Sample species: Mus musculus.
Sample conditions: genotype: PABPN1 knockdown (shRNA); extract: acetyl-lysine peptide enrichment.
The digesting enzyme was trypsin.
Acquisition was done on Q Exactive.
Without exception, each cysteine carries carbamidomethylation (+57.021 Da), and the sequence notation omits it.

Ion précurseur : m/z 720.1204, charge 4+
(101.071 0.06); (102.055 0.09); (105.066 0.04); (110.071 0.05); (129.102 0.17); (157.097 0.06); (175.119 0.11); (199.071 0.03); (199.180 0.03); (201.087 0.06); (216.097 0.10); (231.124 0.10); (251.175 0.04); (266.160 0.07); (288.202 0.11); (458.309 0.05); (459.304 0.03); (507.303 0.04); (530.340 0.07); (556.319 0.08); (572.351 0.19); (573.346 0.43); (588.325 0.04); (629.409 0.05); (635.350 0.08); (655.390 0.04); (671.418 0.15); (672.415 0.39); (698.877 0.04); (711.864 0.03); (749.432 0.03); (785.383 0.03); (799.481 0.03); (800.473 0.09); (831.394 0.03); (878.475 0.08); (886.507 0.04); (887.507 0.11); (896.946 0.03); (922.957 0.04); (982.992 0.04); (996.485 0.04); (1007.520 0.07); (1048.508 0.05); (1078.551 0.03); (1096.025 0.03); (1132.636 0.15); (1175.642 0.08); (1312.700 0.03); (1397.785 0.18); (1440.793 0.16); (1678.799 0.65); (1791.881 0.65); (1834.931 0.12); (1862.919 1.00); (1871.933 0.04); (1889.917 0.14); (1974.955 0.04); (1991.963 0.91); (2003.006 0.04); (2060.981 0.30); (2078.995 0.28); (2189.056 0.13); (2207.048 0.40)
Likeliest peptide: KIQHELEEAEERADIAESQVNK(+42.01)LR (toss-up); or KLQHELEEAEERADIAESQVNK(+42.01)LR (toss-up)
Measured neutral mass: 2876.452 Da
Peak assignments (first sequence): 101.071 (Imm-Q), 102.055 (Imm-E), 110.071 (Imm-H), 175.119 (y1), 201.087 (internal EA), 216.097 (internal SQ), 288.202 (y2), 458.309 (y3), 507.303 (b4), 572.351 (y4), 671.418 (y5), 749.432 (b6), 799.481 (y6), 831.394 (b14-NH3²⁺), 878.475 (b7), 886.507 (y7), 922.957 (b16-H2O²⁺), 996.485 (b17²⁺), 1007.520 (b8), 1078.551 (b9), 1678.799 (b14), 1791.881 (b15), 1834.931 (a16), 1862.919 (b16), 1991.963 (b17), 2060.981 (b18-H2O), 2078.995 (b18), 2189.056 (b19-H2O), 2207.048 (b19)